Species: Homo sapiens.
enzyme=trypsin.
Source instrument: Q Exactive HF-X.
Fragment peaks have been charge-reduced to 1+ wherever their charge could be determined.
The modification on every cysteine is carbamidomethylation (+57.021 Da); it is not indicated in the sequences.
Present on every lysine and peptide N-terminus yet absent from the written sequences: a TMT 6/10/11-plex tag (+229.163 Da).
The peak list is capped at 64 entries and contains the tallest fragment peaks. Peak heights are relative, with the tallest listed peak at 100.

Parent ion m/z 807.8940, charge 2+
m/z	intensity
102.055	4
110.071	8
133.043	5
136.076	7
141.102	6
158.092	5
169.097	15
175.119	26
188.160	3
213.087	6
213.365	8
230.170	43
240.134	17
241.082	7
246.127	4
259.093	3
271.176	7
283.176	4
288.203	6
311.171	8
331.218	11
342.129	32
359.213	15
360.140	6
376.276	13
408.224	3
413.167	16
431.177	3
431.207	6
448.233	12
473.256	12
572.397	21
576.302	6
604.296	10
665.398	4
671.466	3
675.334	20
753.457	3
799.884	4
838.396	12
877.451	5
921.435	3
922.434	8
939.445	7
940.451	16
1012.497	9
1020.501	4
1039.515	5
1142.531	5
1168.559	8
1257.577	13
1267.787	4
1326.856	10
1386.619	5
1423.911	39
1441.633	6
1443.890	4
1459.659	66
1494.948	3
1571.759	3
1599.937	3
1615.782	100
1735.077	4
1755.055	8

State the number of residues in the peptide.
Its length is 11 residues.

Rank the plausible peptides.
ENMAYTVECLR, very strong

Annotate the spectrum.
y1: 175.12
y2: 288.20
y3: 448.23
y7: 940.45
y9: 1142.53
b1: 359.21
b2: 473.26
b3: 604.30
b4: 675.33
b5: 838.40
b6: 939.45
y1-NH3: 158.09
y2-NH3: 271.18
y3-NH3: 431.21
b6-H2O: 921.44
b7-H2O: 1020.50
a1: 331.22
a3: 576.30
imm. E: 102.06
imm. C(cam): 133.04
imm. Y: 136.08
tag ion: 230.17

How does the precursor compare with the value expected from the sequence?
Since the calculated m/z is 807.8945, the error works out to -0.6 ppm.